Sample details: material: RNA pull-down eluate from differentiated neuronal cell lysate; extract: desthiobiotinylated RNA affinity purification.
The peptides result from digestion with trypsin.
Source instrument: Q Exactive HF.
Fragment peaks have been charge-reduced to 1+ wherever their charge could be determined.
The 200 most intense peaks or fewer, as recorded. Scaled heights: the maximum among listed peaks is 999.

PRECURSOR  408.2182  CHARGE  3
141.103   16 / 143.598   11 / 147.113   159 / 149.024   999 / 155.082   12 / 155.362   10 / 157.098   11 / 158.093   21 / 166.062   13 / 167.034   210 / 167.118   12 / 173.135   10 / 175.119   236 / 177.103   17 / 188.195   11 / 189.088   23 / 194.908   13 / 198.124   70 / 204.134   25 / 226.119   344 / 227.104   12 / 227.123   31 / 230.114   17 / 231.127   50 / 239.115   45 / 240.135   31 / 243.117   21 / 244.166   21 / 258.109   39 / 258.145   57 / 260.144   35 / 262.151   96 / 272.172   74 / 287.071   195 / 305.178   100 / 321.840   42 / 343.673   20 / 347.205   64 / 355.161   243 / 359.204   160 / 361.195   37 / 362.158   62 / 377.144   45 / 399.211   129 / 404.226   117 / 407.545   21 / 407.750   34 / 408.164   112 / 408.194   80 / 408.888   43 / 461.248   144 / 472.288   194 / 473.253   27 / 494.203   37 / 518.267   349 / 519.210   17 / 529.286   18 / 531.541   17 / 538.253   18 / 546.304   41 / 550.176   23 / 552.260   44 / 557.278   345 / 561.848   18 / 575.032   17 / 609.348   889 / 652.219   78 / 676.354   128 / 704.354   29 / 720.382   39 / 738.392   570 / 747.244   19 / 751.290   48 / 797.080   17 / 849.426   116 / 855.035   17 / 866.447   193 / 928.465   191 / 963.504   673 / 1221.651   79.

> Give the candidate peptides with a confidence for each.
MKPQEPIHSR (confidence 99%)

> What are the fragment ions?
  175.119 y1
  262.151 y2
  399.211 y3
  609.348 y5
  305.178 y5++
  738.392 y6
  866.447 y7
  963.504 y8
  321.840 y8+++
  546.304 y9++
  260.144 b2
  158.093 y1-NH3
  720.382 y6-H2O
  849.426 y7-NH3
  473.253 y8-H2O++
  243.117 b2-NH3
  355.161 internal PQE